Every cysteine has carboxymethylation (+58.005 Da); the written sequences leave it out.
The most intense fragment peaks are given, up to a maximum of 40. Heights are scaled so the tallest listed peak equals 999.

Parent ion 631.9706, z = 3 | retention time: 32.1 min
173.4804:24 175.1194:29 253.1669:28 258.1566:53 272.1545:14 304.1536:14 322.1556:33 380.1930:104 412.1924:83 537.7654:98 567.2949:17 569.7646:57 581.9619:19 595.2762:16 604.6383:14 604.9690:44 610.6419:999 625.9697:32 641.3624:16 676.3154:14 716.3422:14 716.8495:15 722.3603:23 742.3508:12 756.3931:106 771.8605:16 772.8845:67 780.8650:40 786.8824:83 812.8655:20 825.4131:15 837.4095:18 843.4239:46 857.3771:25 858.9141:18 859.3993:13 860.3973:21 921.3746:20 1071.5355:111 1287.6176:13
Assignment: IRELEDSLDSEREM(ox)R
Confidence: confident, 99%
Formula: C75H128N24O31S; Error: +0.1 ppm; Intensity explained: 86%; Cleavages seen: 9 of 14; Source protein: Paramyosin (MEDL_24660, A0A8S3RM96); Protein's organism: Mytilus edulis; Neutral mass: 1892.890 Da
Labelled peaks: 610.6419 prec-CH4SO+++ | 1071.5355 b9 | 756.3931 b6 | 380.1930 y6-CH4SO++ | 537.7654 y9-CH4SO++ | 786.8824 b13++ | 412.1924 y6++ | 569.7646 y9++ | 258.1566 y2-CH4SO | 843.4239 b7 | 780.8650 y13-CH4SO++ | 322.1556 y2 | 625.9697 prec-H2O+++ | 175.1194 y1 | 253.1669 b2-NH3 | 722.3603 b12++ | 860.3973 b14++ | 812.8655 y13++ | 921.3746 y7-NH3 | 641.3624 b5 | 825.4131 b7-H2O | 304.1536 y4++ | 272.1545 y4-CH4SO++ | 1287.6176 b11

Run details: Sample organism: Mytilus edulis. Proteins were digested with trypsin. Recorded on Orbitrap Fusion.